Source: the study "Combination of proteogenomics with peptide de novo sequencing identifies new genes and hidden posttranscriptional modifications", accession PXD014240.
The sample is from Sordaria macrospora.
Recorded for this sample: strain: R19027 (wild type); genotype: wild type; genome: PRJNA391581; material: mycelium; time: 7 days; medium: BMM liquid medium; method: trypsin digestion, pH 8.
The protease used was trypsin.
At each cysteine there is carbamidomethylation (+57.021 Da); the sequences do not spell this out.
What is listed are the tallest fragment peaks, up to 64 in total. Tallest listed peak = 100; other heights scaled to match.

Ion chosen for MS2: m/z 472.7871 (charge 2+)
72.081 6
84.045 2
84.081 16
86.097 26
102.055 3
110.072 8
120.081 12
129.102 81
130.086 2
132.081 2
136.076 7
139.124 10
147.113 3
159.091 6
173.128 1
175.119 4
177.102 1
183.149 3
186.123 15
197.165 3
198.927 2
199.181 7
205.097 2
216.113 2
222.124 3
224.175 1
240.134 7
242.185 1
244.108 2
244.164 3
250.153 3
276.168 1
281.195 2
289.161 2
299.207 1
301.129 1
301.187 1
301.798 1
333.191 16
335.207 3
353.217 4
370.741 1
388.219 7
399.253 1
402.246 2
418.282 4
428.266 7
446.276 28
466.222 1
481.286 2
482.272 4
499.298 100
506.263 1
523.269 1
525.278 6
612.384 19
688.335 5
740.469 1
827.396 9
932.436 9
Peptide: FGKIPIGGR [very high, 99%]
Mods: none | Precursor mass error: -0.7 ppm | Intensity explained: 55% | Cleavages seen: 7 of 8 | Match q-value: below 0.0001 | Protein match: Beta-lactamase-like protein (SMACR_01340, A0A8S8ZW49) | Position in protein: 134-142 | Taxon: Sordaria macrospora
Fragment assignments: 84.081 -> imm(K-NH3), 86.097 -> imm(L/I), 120.081 -> imm(F), 175.119 -> y1, 177.102 -> a2, 186.123 -> int GK, 205.097 -> b2, 242.185 -> int KI, 250.153 -> y5++, 289.161 -> y3, 299.207 -> int GKI, 333.191 -> b3, 370.741 -> y7++, 399.253 -> y8++, 402.246 -> y4, 418.282 -> a4, 428.266 -> b4-H2O, 446.276 -> b4, 482.272 -> y5-NH3, 499.298 -> y5, 612.384 -> y6